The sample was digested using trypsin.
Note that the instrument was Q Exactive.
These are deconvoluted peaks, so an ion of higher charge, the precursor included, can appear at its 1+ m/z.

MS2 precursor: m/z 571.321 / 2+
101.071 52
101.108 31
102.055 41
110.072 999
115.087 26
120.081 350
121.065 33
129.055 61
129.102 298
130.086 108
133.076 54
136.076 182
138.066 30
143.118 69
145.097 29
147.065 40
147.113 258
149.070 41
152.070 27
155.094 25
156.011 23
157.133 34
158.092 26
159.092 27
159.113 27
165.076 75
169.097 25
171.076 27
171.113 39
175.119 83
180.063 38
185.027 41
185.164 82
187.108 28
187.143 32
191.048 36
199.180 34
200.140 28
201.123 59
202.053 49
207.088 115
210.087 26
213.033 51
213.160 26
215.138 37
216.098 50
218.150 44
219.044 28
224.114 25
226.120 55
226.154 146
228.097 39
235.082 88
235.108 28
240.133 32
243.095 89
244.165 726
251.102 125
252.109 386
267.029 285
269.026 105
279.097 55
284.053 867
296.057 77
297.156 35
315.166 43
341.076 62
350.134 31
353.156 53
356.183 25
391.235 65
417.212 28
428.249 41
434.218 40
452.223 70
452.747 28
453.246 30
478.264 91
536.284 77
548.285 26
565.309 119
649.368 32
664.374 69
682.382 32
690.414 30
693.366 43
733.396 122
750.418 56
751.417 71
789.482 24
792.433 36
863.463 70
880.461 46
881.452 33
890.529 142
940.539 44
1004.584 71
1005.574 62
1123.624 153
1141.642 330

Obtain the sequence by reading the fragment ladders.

Neutral mass 1140.627 Da (precursor m/z 571.321, 2+).

With water plus a proton (19.018) as the starting point, the y ladder from the C-terminus reads:
y1 147.113: +128.095 = K
y2 244.165: +97.052 = P
y3 391.235: +147.070 = F
y4 478.264: +87.029 = S
y6 690.414: +212.150 = a gap that could be L/I + V
y7 789.482: +99.068 = V
y8 890.529: +101.047 = T
y9 1004.584: +114.055 = N
Going from the last y ion to the whole peptide (MH+): 137.05 = H

b fragments, read from the N-terminus, starting with one proton (1.007):
b2 252.109: +251.102 = a gap that could be H + N
b3 353.156: +101.047 = T
b4 452.223: +99.067 = V
b5 565.309: +113.086 = L/I
b6 664.374: +99.065 = V
b7 751.417: +87.043 = S
Last b ion to MH+ minus water: 372.21 = an open gap

The peptide HNTVLVSFPK is the match, with a theoretical mass of 1140.629 Da. Caveat: nothing in these steps tells L from I.

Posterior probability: 0.99
Fragment annotation:
101.108 → imm. K
110.072 → imm. H
120.081 → imm. F
129.102 → y1-H2O
130.086 → y1-NH3
147.113 → y1
159.113 → int(VS-CO)
169.097 → int(VS-H2O)
185.164 → int(VL-CO)
187.108 → int(VS)
201.123 → int(TV)
213.160 → int(VL)
216.098 → int(NT)
224.114 → a2
226.154 → y2-H2O
235.082 → b2-NH3
235.108 → int(SF)
244.165 → y2
252.109 → b2
297.156 → int(NTV-H2O)
315.166 → int(NTV)
353.156 → b3
391.235 → y3
428.249 → int(NTVL)
434.218 → b4-H2O
452.223 → b4
478.264 → y4
548.285 → b5-NH3
565.309 → b5
664.374 → b6
690.414 → y6
733.396 → b7-H2O
751.417 → b7
789.482 → y7
880.461 → b8-H2O
881.452 → b8-NH3
890.529 → y8
1004.584 → y9